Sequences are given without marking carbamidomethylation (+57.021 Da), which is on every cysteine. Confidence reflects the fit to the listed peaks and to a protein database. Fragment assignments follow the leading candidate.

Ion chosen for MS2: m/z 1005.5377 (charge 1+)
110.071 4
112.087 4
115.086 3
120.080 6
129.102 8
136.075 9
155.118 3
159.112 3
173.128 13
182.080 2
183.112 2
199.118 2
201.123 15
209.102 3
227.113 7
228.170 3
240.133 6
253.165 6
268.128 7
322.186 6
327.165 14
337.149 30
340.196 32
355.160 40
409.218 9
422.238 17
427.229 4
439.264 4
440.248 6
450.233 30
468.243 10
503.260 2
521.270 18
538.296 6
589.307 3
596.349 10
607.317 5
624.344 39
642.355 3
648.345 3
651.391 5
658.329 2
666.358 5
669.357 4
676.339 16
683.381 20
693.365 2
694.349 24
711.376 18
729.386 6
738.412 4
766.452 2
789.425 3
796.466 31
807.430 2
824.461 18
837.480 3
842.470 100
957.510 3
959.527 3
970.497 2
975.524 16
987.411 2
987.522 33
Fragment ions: 182.080 (y1) | 538.296 (y4) | 738.412 (y6) | 837.480 (y7) | 268.128 (b3) | 355.160 (b4) | 468.243 (b5) | 624.344 (b6) | 711.376 (b7) | 824.461 (b8) | 521.270 (y4-NH3) | 337.149 (b4-H2O) | 450.233 (b5-H2O) | 607.317 (b6-NH3) | 693.365 (b7-H2O) | 694.349 (b7-NH3) | 807.430 (b8-NH3) | 240.133 (a3) | 327.165 (a4) | 440.248 (a5) | 596.349 (a6) | 683.381 (a7) | 796.466 (a8) | 987.522 (precursor-H2O) | 173.128 (internal SL-CO) | 183.112 (internal SL-H2O) | 201.123 (internal SL) | 112.087 (immonium R-NH3) | 136.075 (immonium Y)
Best candidate: [Gln->pyro-Glu]-QGVSLRSLY (99%)
Modifications: cyclisation to pyroglutamate on the N-terminus
Calculated mass: 1004.5291 Da
Backbone bonds with an ion: 7 of 8
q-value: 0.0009
Measured neutral mass: 1004.530 Da
Order taken from the database: Q1-G2

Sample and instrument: Conditions of this sample: organism: Homo sapiens infected with Mycobacterium bovis BCG; strain: THP-1; material: macrophage-like cells (PMA-differentiated); treatment: infection with BCG-GFP; extract: HLA class I-bound peptides (W6/32 immunoprecipitation); fraction: pooled even HPLC fractions. Data were acquired on peptides that had not been treated with a protease. Instrument used: Orbitrap Fusion Lumos.